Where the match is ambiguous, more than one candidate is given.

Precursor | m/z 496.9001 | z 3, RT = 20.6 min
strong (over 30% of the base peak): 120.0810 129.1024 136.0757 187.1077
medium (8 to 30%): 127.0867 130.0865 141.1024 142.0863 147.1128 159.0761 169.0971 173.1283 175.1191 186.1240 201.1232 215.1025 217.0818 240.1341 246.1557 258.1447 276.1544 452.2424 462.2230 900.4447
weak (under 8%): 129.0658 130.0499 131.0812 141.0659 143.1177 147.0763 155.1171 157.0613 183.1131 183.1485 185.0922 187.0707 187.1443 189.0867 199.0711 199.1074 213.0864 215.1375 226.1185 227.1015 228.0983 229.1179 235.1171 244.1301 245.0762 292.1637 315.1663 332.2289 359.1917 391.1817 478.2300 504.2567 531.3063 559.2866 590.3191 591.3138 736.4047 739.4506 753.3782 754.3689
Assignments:
mz,ion
129.10,y(1)-H2O
187.11,a(2)
120.08,immonium F
136.08,immonium Y
258.14,a(3)
215.10,b(2)
147.11,y(1)
130.09,y(1)-NH3
462.22,y(4)
276.15,y(2)
900.44,y(7)
590.32,y(5)
753.38,y(6)
391.18,y(3)
315.17,int(KAD)
478.23,int(YKAD)
Suggested sequence: DVASSEFYKADEK 0.99
Formula: C65H97N15O25
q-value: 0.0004
Neutral mass: 1487.678 Da
Order not shown by the fragments: D1-V2, A3-E6

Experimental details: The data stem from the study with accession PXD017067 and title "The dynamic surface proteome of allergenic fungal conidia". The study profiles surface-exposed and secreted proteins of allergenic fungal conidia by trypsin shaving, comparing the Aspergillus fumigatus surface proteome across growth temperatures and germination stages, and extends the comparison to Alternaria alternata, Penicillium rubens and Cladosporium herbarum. Sample details: organism: Alternaria alternata; material: resting conidia. The peptides result from digestion with trypsin. Recorded on Q Exactive.